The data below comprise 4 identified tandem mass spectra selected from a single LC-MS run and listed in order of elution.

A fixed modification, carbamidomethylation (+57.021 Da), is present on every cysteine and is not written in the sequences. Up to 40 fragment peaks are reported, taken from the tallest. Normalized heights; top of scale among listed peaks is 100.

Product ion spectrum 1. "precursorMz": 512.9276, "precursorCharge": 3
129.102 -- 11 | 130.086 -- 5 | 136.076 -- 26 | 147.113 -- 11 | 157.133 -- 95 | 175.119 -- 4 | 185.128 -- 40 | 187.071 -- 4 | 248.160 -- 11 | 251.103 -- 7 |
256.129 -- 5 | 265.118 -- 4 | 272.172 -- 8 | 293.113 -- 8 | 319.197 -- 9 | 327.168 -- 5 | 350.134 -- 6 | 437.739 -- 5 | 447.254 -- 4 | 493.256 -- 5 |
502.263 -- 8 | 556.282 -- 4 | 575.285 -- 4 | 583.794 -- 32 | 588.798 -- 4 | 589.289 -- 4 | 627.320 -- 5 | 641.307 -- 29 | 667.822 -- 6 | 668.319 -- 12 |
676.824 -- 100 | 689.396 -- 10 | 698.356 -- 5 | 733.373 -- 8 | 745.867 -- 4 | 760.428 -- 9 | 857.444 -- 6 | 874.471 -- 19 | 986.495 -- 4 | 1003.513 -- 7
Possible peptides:
- ALADYENAN[+0.9840]KALDK, probability 90%
Mods: deamidation on N9 | Error: +9.2 ppm | Bond coverage: 9 of 13 | Order not fixed by the main ion series: N9-D13
Fragment annotation: y1-H2O+ at 129.102, y1-NH3+ at 130.086, Y immonium at 136.076, y1+ at 147.113, a2+ at 157.133, b2+ at 185.128, int AD at 187.071, y8++ at 437.739, y9-H2O++ at 493.256, y9++ at 502.263, y10-NH3++ at 575.285, y10++ at 583.794, y11++ at 641.307, y12-H2O++ at 667.822, y12-NH3++ at 668.319, y12++ at 676.824, y6+ at 689.396, y13++ at 733.373, y7+ at 760.428, y8-NH3+ at 857.444, y8+ at 874.471, y9-NH3+ at 986.495, y9+ at 1003.513

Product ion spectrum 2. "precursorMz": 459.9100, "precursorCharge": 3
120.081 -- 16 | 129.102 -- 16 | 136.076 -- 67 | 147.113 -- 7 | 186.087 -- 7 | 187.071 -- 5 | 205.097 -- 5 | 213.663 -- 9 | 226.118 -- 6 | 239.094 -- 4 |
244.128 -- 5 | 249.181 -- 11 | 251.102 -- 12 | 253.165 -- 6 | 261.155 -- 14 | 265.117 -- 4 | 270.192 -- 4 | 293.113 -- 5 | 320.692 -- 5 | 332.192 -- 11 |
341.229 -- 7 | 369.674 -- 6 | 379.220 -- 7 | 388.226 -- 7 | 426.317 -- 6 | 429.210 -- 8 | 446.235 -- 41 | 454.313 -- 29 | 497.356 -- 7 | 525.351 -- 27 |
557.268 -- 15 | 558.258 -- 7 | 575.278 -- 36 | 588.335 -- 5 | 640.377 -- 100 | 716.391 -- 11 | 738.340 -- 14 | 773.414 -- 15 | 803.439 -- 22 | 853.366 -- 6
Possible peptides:
- LRALADYENANK, probability 99%
Mods: none | Error: +2.4 ppm | Bond coverage: 10 of 11 | Order not fixed by the main ion series: L1-R2
Fragment annotation: y1-H2O+ at 129.102, Y immonium at 136.076, y1+ at 147.113, int NA at 186.087, int AD at 187.071, y2-NH3+ at 244.128, b2-NH3+ at 253.165, y2+ at 261.155, int YE-CO at 265.117, b2+ at 270.192, int YE at 293.113, b6++ at 320.692, y3+ at 332.192, b3+ at 341.229, y6++ at 369.674, a4+ at 426.317, y4-NH3+ at 429.210, y4+ at 446.235, b4+ at 454.313, a5+ at 497.356, b5+ at 525.351, y5-H2O+ at 557.268, y5+ at 575.278, b6+ at 640.377, y6+ at 738.340, b7+ at 803.439, y7+ at 853.366

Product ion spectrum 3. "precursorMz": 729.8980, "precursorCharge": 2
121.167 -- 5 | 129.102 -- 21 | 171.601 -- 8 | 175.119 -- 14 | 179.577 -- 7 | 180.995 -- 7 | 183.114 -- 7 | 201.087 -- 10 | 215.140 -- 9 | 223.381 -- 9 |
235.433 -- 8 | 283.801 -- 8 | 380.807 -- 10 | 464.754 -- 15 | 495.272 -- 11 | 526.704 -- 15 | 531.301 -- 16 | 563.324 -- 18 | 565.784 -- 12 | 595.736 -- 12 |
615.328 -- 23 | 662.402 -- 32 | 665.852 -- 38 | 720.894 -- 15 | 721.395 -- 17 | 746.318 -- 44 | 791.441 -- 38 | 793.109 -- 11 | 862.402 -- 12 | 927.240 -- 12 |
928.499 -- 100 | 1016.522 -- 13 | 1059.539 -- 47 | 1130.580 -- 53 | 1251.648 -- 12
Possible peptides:
- KTVAMHEVFLQR, probability 99%
Mods: none | Error: +0.1 ppm | Bond coverage: 9 of 11 | Order not fixed by the main ion series: F9-Q11
Fragment annotation: y1+ at 175.119, y7++ at 464.754, b5+ at 531.301, y4+ at 563.324, y9++ at 565.784, y10++ at 615.328, y5+ at 662.402, y11++ at 665.852, precursor-H2O++ at 720.894, precursor-NH3++ at 721.395, y6+ at 791.441, y7+ at 928.499, y8+ at 1059.539, y9+ at 1130.580

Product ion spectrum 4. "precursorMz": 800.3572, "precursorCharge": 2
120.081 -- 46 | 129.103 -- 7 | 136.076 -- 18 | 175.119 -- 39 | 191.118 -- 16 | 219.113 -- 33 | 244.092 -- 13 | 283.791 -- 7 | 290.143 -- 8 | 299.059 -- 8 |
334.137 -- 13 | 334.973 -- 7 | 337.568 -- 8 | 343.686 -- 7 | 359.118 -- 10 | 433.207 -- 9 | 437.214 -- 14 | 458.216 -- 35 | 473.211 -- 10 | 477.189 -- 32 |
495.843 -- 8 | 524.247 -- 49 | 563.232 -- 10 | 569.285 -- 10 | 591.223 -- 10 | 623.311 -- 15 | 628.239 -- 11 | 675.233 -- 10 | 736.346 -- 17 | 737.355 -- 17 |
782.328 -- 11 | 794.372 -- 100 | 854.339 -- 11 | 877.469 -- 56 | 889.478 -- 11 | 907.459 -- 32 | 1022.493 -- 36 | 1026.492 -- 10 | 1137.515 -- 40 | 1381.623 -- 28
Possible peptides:
- FADQDDIGNVSFDR picked at isotope +1, probability 85%
Mods: none | Bond coverage: 12 of 13 | Order not fixed by the main ion series: F1-A2
Fragment annotation: F immonium at 120.081, y1+ at 175.119, a2+ at 191.118, b2+ at 219.113, int DQ at 244.092, y2+ at 290.143, b3+ at 334.137, int DQD at 359.118, y3+ at 437.214, y4+ at 524.247, y5+ at 623.311, b6-NH3+ at 675.233, y6+ at 737.355, y7+ at 794.372, y8+ at 907.459, y9+ at 1022.493, y10+ at 1137.515

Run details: The sample material stems from Homo sapiens. Protease used: trypsin. How were the ions fragmented? By HCD.